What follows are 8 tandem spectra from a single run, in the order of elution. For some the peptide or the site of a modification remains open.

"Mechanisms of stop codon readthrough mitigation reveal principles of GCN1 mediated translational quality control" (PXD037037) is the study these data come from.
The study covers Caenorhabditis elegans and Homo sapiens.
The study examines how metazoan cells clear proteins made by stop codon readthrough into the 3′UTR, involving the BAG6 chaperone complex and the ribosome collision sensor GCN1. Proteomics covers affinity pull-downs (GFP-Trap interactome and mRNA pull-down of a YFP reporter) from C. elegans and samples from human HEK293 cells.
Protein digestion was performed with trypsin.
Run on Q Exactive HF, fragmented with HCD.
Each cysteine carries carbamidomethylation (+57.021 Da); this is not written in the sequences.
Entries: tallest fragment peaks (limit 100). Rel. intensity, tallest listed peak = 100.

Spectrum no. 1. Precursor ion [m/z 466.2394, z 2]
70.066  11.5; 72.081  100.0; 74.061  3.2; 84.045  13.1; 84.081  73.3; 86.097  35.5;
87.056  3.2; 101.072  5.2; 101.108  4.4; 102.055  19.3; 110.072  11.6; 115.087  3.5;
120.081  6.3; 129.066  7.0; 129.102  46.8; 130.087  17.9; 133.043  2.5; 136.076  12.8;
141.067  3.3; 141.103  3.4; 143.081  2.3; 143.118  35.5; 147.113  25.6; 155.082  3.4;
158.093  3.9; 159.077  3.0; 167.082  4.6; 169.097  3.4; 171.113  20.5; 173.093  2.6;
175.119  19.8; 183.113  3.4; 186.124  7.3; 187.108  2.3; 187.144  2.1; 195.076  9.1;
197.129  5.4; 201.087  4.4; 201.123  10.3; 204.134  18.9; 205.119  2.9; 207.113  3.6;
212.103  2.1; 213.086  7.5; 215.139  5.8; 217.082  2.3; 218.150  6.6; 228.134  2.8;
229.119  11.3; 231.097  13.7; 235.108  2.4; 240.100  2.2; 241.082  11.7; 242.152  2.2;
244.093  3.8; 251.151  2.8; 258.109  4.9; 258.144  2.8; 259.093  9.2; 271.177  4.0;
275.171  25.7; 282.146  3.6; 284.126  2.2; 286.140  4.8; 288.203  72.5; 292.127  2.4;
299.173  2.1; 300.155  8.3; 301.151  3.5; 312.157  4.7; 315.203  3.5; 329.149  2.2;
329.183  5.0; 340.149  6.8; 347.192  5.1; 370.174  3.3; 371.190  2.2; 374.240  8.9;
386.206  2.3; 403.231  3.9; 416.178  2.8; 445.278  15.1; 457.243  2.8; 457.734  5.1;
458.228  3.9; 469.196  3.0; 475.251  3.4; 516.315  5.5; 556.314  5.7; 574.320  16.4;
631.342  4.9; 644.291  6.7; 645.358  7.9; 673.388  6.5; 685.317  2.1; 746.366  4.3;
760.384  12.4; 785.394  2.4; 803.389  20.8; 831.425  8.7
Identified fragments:
immonium V: 72.081
immonium E-H2O: 84.045
immonium K-NH3: 84.081
immonium K: 101.108
a1: 102.055
y1-H2O: 129.102
y1-NH3: 130.087
y1: 147.113
y2-NH3: 187.108
y2: 204.134
int(VAG): 228.134
a2: 231.097
b2-H2O: 241.082
int(AVA): 242.152
y3-NH3: 258.144
b2: 259.093
y3: 275.171
int(VEA-H2O): 282.146
int(AVAG): 299.173
int(VEA): 300.155
b3-H2O: 340.149
int(EAVA): 371.190
y4: 374.240
y5: 445.278
b4-H2O: 469.196
y6-H2O: 556.314
y6: 574.320
y7: 673.388
Call: EEVEAVAGK, confident, 98%
Molecular formula: C39H66N10O16; Matched intensity: 47%; Backbone bonds with an ion: 7 of 8; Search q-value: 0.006; Species: Caenorhabditis elegans; Order not fixed by the main ion series: none
Probably mixed in: KGDDIDIR, charge 2, m/z 466.25; its peaks: y1 175.119, b2 186.124, y2 288.203, b3 301.151, y3 403.231, b4 416.178, y4 516.315, y5 631.342, b6 644.291, y6 746.366, y7 803.389

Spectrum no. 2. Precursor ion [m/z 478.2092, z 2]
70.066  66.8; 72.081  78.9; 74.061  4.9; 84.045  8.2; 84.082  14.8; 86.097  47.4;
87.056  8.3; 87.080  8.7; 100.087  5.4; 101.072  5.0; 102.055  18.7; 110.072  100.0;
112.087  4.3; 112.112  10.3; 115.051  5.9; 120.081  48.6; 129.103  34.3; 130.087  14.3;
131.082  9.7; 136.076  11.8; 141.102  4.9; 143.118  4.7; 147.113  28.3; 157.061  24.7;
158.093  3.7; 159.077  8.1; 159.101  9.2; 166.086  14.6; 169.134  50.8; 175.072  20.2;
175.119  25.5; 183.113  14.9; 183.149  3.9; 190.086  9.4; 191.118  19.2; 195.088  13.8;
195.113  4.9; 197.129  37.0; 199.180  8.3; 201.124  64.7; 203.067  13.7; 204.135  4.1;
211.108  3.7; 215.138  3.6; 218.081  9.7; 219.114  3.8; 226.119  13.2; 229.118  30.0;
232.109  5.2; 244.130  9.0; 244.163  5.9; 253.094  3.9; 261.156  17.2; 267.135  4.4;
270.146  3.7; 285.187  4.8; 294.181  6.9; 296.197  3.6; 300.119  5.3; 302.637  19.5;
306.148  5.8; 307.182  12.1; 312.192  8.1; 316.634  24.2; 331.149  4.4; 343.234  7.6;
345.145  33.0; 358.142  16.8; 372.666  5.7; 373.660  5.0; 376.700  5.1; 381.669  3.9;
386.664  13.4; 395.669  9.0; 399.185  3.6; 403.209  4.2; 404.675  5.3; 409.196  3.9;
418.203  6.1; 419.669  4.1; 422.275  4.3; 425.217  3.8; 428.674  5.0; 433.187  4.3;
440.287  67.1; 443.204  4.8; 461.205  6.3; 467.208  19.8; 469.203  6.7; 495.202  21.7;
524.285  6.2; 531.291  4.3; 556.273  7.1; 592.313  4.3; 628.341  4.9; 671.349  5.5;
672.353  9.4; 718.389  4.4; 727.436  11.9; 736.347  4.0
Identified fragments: no ion series assigned
Call: not identified

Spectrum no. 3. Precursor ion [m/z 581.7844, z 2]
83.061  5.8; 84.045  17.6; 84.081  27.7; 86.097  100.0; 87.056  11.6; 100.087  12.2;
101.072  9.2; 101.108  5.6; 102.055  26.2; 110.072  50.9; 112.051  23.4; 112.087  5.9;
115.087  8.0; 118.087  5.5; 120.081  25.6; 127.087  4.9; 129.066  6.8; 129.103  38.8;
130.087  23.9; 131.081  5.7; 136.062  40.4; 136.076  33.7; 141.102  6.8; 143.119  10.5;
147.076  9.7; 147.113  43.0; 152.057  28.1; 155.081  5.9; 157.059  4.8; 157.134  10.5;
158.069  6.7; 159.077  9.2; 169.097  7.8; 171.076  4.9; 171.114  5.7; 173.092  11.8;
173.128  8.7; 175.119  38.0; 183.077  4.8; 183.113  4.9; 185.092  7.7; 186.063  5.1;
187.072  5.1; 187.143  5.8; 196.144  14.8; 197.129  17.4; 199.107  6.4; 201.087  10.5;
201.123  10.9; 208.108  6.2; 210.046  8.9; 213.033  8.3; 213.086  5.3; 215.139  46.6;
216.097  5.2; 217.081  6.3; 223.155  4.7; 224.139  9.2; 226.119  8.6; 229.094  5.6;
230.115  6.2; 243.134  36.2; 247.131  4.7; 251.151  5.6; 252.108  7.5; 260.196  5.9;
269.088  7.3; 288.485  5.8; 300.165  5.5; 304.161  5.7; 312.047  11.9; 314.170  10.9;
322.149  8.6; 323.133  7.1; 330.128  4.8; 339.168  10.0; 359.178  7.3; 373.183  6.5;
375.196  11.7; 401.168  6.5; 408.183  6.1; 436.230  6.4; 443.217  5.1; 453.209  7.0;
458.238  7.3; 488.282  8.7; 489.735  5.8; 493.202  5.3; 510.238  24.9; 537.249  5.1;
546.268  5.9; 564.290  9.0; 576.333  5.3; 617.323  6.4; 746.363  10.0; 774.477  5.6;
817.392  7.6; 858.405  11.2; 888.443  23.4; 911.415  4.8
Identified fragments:
immonium E-H2O: 84.045
immonium L/I: 86.097
immonium E: 102.055
immonium R-NH3: 112.087
y1: 175.119
a2: 215.139
b2: 243.134
y2: 304.161
int(EIA): 314.170
y3: 375.196
y4: 488.282
y5: 617.323
Call: LEDSTEIAER, leaning, 75% or another sequence or form, doubtful, 25%

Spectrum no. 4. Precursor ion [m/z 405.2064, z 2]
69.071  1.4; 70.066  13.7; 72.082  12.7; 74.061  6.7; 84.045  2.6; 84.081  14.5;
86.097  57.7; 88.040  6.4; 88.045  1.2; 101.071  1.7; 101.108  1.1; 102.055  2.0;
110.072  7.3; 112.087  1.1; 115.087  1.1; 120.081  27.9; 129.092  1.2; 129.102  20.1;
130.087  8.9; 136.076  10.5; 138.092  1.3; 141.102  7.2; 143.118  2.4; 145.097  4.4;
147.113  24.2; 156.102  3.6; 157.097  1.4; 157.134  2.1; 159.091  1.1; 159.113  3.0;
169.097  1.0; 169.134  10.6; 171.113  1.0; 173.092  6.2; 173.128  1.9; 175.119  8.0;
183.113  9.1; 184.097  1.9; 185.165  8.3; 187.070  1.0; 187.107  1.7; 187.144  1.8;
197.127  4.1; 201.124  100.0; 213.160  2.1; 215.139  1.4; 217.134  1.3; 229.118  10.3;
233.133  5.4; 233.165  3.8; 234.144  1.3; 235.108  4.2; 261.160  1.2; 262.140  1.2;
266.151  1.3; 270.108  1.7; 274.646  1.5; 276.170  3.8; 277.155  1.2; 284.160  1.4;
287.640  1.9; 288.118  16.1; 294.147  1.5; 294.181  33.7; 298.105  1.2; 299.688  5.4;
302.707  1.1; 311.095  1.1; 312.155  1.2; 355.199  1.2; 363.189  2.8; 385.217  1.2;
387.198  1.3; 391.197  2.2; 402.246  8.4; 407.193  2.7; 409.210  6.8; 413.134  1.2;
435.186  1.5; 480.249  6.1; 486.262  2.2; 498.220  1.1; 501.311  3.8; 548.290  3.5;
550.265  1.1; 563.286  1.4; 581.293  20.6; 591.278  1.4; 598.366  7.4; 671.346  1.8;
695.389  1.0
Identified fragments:
immonium T: 74.061
immonium K-NH3: 84.081
immonium L/I: 86.097
a1: 88.040
immonium K: 101.108
immonium F: 120.081
y1-H2O: 129.102
y1-NH3: 130.087
int(TA-CO): 145.097
y1: 147.113
int(TA): 173.092
int(AD): 187.070
int(LT-CO): 187.144
int(LT-H2O): 197.127
a2: 201.124
int(LT): 215.139
b2: 229.118
int(TAD-H2O): 270.108
y2-H2O: 276.170
y2-NH3: 277.155
int(TAD): 288.118
y2: 294.181
b3-H2O: 312.155
y3-H2O: 391.197
y3: 409.210
int(TADF): 435.186
y4: 480.249
b5-H2O: 498.220
y5-H2O: 563.286
y5: 581.293
Call: DLTADFK, fairly confident, 90%
Molecular formula: C36H56N8O13; Matched intensity: 66%; Backbone bonds with an ion: 5 of 6; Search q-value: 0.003; Species: Caenorhabditis elegans; Order not fixed by the main ion series: D1-L2

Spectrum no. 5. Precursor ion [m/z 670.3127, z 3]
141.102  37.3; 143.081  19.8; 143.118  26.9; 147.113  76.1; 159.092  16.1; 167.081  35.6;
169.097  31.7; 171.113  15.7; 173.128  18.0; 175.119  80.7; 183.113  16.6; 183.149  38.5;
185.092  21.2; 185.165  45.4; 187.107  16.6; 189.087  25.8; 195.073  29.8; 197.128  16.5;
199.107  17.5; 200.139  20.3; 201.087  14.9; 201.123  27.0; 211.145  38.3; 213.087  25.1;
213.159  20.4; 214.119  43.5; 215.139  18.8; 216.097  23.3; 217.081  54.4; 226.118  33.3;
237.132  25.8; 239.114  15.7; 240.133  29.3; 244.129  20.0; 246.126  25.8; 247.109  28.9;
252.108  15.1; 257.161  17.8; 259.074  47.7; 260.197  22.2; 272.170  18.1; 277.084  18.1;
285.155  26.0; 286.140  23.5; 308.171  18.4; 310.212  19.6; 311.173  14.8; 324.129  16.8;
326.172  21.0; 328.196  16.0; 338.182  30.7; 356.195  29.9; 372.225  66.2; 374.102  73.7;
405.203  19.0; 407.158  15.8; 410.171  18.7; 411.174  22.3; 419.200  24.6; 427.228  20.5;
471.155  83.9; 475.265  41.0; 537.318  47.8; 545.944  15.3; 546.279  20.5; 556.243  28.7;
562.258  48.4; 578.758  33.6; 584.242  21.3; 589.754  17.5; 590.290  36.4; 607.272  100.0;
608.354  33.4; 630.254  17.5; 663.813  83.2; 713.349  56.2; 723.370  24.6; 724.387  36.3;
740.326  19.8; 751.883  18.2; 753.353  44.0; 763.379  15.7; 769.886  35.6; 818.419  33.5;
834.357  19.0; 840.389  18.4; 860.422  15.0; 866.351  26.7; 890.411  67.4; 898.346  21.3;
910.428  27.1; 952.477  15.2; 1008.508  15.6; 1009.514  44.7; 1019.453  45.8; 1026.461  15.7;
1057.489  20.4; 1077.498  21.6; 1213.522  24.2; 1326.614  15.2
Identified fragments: no ion series assigned
Call: not identified

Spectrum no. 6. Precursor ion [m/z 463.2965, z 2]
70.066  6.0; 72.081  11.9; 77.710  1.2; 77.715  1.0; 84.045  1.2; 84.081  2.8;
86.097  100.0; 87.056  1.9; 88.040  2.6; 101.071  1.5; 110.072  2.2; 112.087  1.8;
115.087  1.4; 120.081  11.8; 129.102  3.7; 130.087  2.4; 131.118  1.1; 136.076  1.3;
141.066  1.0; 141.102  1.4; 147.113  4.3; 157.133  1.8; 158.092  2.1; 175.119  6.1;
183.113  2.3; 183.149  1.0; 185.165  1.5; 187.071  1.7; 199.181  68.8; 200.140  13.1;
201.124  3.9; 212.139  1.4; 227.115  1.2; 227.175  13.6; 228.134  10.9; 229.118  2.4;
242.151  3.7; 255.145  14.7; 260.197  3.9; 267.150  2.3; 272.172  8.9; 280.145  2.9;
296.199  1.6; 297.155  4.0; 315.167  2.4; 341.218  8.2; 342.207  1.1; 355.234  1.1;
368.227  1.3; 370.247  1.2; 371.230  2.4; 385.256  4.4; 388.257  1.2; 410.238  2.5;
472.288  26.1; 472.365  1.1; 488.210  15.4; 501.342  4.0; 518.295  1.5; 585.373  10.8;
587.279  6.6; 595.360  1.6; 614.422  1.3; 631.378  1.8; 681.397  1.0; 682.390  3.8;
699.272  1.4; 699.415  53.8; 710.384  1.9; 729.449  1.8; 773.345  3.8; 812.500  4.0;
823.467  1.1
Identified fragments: no ion series assigned
Call: unassigned

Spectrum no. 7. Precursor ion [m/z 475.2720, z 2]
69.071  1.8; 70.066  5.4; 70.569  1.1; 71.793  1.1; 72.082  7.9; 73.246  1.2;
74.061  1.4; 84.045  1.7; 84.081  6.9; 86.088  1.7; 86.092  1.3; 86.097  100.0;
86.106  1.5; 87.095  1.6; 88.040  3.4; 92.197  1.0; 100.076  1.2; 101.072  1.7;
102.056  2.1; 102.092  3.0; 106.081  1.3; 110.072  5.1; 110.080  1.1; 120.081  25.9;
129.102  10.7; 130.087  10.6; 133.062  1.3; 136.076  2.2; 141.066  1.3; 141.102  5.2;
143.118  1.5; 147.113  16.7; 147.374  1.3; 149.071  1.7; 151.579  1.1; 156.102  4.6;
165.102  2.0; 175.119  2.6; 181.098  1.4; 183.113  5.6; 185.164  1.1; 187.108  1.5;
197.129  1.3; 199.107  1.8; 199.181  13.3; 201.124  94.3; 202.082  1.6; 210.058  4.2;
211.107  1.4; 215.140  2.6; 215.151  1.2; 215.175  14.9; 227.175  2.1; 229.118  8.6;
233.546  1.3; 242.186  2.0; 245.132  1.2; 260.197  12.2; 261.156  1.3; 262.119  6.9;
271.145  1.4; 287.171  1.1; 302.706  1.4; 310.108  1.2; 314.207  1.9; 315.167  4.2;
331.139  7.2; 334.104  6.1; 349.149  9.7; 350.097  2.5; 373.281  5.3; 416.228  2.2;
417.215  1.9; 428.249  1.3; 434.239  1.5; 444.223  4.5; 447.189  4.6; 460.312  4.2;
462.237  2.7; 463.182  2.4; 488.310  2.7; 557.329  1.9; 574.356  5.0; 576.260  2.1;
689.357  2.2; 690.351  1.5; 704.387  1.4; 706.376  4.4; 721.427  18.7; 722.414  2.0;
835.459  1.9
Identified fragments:
immonium K-NH3: 84.081
immonium L/I: 86.097
a1: 88.040
immonium F: 120.081
y1-H2O: 129.102
y1-NH3: 130.087
y1: 147.113
int(LL-CO): 199.181
a2: 201.124
int(NS): 202.082
b2-H2O: 211.107
int(LL): 227.175
b2: 229.118
y2-H2O: 242.186
y2: 260.197
int(FN): 262.119
int(SLL): 314.207
int(NSL): 315.167
int(FNS-H2O): 331.139
int(FNS): 349.149
y3: 373.281
int(NSLL): 428.249
y4: 460.312
int(IFNS): 462.237
y5-NH3: 557.329
y5: 574.356
b6: 690.351
y6: 721.427
Call: DIFNSLLK, fairly confident, 90%
Molecular formula: C44H72N10O13; Matched intensity: 71%; Backbone bonds with an ion: 6 of 7; Order not fixed by the main ion series: D1-I2

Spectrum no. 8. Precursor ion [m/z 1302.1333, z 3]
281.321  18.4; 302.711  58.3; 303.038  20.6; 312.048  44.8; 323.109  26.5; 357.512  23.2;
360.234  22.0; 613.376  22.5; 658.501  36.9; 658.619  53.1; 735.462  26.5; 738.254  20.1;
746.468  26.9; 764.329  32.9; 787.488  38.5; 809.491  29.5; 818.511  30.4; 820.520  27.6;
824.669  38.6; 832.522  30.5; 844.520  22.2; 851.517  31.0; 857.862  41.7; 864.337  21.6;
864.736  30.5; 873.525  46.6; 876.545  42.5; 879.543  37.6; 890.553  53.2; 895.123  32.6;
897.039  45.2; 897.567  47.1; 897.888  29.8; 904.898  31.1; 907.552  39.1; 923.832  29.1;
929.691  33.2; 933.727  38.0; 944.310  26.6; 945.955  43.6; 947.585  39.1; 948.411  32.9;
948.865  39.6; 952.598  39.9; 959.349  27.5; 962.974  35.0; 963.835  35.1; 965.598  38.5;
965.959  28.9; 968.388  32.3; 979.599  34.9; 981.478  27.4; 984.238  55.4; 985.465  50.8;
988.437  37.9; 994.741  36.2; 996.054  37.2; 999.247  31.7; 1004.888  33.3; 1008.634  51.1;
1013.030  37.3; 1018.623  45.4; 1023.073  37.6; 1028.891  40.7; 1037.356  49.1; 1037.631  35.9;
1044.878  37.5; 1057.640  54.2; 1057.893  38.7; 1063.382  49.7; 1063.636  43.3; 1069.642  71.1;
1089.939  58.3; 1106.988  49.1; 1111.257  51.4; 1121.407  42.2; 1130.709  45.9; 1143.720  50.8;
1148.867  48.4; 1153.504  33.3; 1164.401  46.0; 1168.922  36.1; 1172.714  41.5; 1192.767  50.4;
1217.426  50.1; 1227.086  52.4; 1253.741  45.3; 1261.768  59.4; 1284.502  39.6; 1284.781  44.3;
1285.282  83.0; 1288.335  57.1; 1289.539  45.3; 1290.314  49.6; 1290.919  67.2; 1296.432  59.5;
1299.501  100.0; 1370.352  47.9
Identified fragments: no ion series assigned
Call: not identified